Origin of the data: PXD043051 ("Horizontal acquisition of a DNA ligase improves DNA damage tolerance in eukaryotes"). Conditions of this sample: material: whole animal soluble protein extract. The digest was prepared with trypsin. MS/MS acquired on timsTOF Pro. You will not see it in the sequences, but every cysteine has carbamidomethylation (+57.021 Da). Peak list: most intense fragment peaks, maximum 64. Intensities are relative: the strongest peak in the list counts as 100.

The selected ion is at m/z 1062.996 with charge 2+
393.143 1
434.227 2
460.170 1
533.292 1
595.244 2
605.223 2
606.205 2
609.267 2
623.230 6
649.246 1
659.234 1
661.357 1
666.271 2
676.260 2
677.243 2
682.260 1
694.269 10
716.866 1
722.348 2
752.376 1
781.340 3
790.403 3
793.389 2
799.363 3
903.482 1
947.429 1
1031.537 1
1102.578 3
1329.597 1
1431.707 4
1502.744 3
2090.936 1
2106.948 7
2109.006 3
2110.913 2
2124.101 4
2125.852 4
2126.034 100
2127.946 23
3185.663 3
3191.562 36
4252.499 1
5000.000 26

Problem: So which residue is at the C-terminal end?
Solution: Residue: lysine (K).

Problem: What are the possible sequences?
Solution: TEDNYAPTMAQIEQVSAEK (99%)

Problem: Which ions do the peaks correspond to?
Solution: 694.269 [b6+]; 623.230 [b5+]; 1431.707 [y13+]; 1502.744 [y14+]; 1102.578 [y10+]; 790.403 [y7+]; 676.260 [b6-H2O+]; 666.271 [a6+]; 606.205 [b5-NH3+]; 677.243 [b6-NH3+]; 434.227 [y4+]; 605.223 [b5-H2O+]; 661.357 [y6+]; 460.170 [b4+]; 533.292 [y5+]; 903.482 [y8+]; 1031.537 [y9+]

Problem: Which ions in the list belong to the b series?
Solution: b4, b5 and b6.